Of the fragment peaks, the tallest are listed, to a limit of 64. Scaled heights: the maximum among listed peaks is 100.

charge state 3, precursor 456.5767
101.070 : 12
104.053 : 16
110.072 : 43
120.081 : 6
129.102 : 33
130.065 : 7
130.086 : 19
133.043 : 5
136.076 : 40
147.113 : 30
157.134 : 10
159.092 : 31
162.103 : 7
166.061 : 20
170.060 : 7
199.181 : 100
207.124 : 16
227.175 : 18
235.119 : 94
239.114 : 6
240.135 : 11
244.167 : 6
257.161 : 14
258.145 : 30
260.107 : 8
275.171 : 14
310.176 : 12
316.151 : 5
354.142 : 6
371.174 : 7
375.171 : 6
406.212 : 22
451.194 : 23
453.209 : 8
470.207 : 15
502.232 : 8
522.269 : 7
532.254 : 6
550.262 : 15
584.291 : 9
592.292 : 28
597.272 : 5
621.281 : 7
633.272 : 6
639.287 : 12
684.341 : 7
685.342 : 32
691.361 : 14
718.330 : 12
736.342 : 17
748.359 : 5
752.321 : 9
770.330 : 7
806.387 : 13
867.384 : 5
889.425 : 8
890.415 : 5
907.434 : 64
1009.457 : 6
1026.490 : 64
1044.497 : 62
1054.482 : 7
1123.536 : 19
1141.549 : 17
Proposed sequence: ILPHTDVWMQK
Confidence in the match: secure
Modified residues: none
Molecular formula: C63H98N16O16S
Monoisotopic mass: 1366.7067 Da
Share of listed intensity explained: 75%
Protein match: Uncharacterized protein (FUT82_09005, A0A0B7GSV9)
Position in protein: 89-99
Precursor neutral mass: 1366.708 Da
Order not shown by the fragments: none
What each peak is: a2 (199.181), int PH (235.119), y8-H2O (1026.490), y7 (907.434), y8 (1044.497), imm. H (110.072), y1-H2O (129.102), imm. W (159.092), y2-NH3 (258.145), y1 (147.113), y4 (592.292), int PHTD (451.194), y3 (406.212), y9-H2O (1123.536), y1-NH3 (130.086), b2 (227.175), int PHTDVW (736.342), y9 (1141.549), imm. M (104.053), int PH-CO (207.124), int PHTDV (550.262), y2-H2O (257.161), y2 (275.171), y5 (691.361), y6 (806.387), imm. Q (101.070), int HTDV (453.209), y7-H2O (889.425), int TDVW (502.232), int MQ (260.107), int HT (239.114), int HTD (354.142), int TDV (316.151), y7-NH3 (890.415)

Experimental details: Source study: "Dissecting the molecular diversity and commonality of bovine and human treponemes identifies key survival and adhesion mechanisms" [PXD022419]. Sample conditions: organism: Treponema phagedenis; material: cell pellet. Digestion: trypsin. Data were collected on Q Exactive.